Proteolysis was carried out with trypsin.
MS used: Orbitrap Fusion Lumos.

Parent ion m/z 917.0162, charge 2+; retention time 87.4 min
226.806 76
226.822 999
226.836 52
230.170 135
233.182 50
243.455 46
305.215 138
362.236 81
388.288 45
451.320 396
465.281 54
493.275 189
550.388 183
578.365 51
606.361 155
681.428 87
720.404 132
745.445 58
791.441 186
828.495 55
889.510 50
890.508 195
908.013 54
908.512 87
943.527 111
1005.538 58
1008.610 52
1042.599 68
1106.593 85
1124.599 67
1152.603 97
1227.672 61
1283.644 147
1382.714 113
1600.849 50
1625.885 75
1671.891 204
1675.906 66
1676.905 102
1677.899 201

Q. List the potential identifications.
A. (+304.21)-GMINAVS(+27.99)FMVK(+304.21)
Confidence: 90%

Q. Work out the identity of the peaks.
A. 305.215 (cleaved tag) | 362.236 (b1) | 451.320 (y1) | 465.281 (a2) | 493.275 (b2) | 550.388 (y2) | 578.365 (a3) | 606.361 (b3) | 681.428 (y3) | 720.404 (b4) | 791.441 (b5) | 828.495 (y4) | 890.508 (b6) | 908.013 (precursor-H2O++) | 908.512 (precursor-NH3++) | 943.527 (y5) | 1005.538 (b7) | 1042.599 (y6) | 1152.603 (b8) | 1227.672 (y8) | 1283.644 (b9) | 1382.714 (b10)

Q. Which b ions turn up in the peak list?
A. b1, b2, b3, b4, b5, b6, b7, b8, b9 and b10.

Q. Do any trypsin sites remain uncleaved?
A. None.

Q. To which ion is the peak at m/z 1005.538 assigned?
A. m/z 1005.538 is identified as b7, representing the first 7 residues (GMINAVS), charge 1+.

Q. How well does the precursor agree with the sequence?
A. The calculated m/z comes out at 917.0165, for an error of -0.4 ppm.